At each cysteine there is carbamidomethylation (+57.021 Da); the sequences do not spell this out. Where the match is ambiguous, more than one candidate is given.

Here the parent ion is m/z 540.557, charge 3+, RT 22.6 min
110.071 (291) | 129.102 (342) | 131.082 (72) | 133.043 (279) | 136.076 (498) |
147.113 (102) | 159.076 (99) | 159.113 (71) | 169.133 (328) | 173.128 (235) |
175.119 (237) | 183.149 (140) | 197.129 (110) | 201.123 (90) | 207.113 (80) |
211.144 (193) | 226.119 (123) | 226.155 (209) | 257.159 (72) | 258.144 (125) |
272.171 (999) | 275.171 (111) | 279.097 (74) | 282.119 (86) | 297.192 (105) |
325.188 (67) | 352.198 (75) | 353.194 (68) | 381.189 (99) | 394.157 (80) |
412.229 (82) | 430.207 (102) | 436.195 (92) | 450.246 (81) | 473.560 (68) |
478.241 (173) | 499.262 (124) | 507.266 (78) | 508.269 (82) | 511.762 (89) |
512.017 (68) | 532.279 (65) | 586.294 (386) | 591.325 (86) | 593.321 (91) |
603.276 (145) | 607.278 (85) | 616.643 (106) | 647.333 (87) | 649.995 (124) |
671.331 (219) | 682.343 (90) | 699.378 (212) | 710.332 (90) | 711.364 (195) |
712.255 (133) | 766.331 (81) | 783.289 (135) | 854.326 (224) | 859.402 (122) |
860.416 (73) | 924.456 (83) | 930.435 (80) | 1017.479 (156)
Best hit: SDDAHDAAAYDTDPR
Confidence: 0.90
Runners-up: none close
Calculated mass: 1618.6496 Da
Bond coverage: 6 of 14
Source protein: RNA recognition motif-containing protein (TGRH88_059450, A0A7J6JU32)
Position in protein: 208-222
Species: Toxoplasma gondii
Neutral mass: 1618.649 Da
Order not fixed by the main ion series: S1-A7, D11-D13
Interpreted peaks:
110.071 (291) <imm H> | 129.102 (342) <unknown> | 131.082 (72) <unknown> | 133.043 (279) <unknown> | 136.076 (498) <imm Y> |
147.113 (102) <unknown> | 159.076 (99) <unknown> | 159.113 (71) <unknown> | 169.133 (328) <unknown> | 173.128 (235) <unknown> |
175.119 (237) <y1> | 183.149 (140) <unknown> | 197.129 (110) <unknown> | 201.123 (90) <unknown> | 207.113 (80) <unknown> |
211.144 (193) <unknown> | 226.119 (123) <unknown> | 226.155 (209) <unknown> | 257.159 (72) <unknown> | 258.144 (125) <unknown> |
272.171 (999) <y2> | 275.171 (111) <unknown> | 279.097 (74) <unknown> | 282.119 (86) <unknown> | 297.192 (105) <unknown> |
325.188 (67) <unknown> | 352.198 (75) <unknown> | 353.194 (68) <unknown> | 381.189 (99) <unknown> | 394.157 (80) <unknown> |
412.229 (82) <unknown> | 430.207 (102) <unknown> | 436.195 (92) <unknown> | 450.246 (81) <unknown> | 473.560 (68) <unknown> |
478.241 (173) <unknown> | 499.262 (124) <unknown> | 507.266 (78) <unknown> | 508.269 (82) <unknown> | 511.762 (89) <unknown> |
512.017 (68) <unknown> | 532.279 (65) <unknown> | 586.294 (386) <unknown> | 591.325 (86) <unknown> | 593.321 (91) <unknown> |
603.276 (145) <y5> | 607.278 (85) <unknown> | 616.643 (106) <unknown> | 647.333 (87) <unknown> | 649.995 (124) <unknown> |
671.331 (219) <unknown> | 682.343 (90) <unknown> | 699.378 (212) <unknown> | 710.332 (90) <unknown> | 711.364 (195) <unknown> |
712.255 (133) <b7> | 766.331 (81) <y6> | 783.289 (135) <b8> | 854.326 (224) <b9> | 859.402 (122) <unknown> |
860.416 (73) <unknown> | 924.456 (83) <unknown> | 930.435 (80) <unknown> | 1017.479 (156) <unknown>

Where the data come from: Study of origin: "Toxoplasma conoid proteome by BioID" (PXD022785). organism=Toxoplasma gondii RH. The study sought to identify conoid-associated proteins in Toxoplasma gondii tachyzoites by proximity biotinylation (BioID). Three apical bait proteins (SAS6L, RNG2, MORN3) were fused to the biotin ligase BirA*, and streptavidin-enriched proteins were compared with those from the untagged parental line by label-free spectral counting. Conditions of this sample: strain: RH Δku80 TATi; material: tachyzoites; treatment: biotin; dose: 150 µM; time: 24 h; medium: ED1 medium in human foreskin fibroblasts; extract: streptavidin pulldown. Peptides were generated by digestion with trypsin. Note that the instrument was Q Exactive.